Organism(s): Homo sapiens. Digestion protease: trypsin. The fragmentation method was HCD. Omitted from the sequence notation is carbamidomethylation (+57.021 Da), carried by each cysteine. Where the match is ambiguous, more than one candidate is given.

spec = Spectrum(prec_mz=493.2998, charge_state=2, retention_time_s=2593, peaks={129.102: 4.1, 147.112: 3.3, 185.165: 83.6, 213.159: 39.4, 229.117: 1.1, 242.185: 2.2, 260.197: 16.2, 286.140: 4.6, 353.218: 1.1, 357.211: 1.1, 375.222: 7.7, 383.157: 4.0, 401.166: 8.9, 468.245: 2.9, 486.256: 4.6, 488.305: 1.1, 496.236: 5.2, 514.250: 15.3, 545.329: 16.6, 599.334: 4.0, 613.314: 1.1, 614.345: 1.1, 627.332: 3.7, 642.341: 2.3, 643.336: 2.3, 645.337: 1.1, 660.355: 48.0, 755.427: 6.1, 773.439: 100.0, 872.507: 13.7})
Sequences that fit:
#1 IVLN(deam)GIDLK (prob. 99%)
Chemical formula: C45H80N10O14
Theoretical neutral mass: 984.5855 Da
Precursor error: -0.5 ppm
Protein match: UDP-N-acetylglucosamine--peptide N-acetylglucosaminyltransferase 110 kDa subunit (OGT, O15294)
Order not shown by the fragments: none
Matched peaks:
773.44	y7+
185.17	a2+
660.36	y6+
213.16	b2+
545.33	y5+
260.20	y2+
872.51	y8+
401.17	int(N(deam)GID)
375.22	y3+
755.43	y7-H2O+
286.14	int(LN(deam)G)
129.10	y1-H2O+
147.11	y1+
642.34	y6-H2O+
242.19	y2-H2O+
229.12	int(LN(deam))
488.31	y4+
357.21	y3-H2O+